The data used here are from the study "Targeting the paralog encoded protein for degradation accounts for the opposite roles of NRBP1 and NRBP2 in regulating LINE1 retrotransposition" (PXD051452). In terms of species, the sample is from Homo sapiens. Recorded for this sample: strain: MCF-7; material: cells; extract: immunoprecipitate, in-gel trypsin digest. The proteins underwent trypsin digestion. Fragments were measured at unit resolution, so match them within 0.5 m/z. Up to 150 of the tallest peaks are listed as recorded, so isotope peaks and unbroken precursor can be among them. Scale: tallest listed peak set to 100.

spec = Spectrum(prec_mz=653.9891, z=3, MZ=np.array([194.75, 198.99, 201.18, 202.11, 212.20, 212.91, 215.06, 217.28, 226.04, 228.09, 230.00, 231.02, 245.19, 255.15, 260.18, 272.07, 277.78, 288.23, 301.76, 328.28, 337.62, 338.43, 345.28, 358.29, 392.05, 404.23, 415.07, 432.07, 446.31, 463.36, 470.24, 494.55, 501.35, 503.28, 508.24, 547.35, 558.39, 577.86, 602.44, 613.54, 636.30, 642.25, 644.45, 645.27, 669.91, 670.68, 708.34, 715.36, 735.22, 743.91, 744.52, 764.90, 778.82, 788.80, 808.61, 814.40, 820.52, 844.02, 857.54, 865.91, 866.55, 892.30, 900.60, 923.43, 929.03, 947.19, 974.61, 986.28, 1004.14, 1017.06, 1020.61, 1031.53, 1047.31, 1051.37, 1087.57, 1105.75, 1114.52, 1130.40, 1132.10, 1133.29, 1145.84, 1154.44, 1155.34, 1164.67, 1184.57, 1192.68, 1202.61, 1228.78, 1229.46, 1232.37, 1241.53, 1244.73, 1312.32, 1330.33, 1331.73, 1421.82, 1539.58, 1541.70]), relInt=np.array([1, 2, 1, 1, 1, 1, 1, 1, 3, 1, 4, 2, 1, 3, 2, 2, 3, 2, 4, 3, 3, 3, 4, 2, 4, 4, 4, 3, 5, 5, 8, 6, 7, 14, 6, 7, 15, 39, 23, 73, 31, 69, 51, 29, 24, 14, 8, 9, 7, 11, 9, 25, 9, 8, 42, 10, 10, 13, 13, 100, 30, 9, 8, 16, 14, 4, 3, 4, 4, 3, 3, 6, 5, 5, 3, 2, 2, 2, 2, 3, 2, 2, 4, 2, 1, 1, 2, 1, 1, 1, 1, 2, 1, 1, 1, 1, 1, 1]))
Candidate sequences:
  NDDSW[Trp->Kynurenin]LASQHSLVSQLR - very likely
Molecular formula: C82H130N26O30 | Error: +0.4 ppm | Backbone bonds with an ion: 12 of 16 | Source protein: Transformation/transcription domain-associated protein (TRRAP, Q9Y4A5) | Position in protein: 1652-1668 | Residues the ladder does not order: S8-Q9, H10-S11, S14-Q15, L16-R17
Interpreted peaks: 230.00 = b_2; 288.23 = y_2; 301.76 = y_5 2+; 345.28 = b_3; 358.29 = y_6 2+; 415.07 = b_4-NH3; 432.07 = b_4; 470.24 = y_8 2+; 503.28 = y_4; 577.86 = y_10 2+ or y_15 3+; 602.44 = y_5; 613.54 = y_11 2+; 669.91 = y_12 2+; 715.36 = y_6; 735.22 = b_6; 764.90 = y_13 2+; 808.61 = y_14 2+; 865.91 = y_15 2+; 923.43 = y_16 2+; 1154.44 = y_10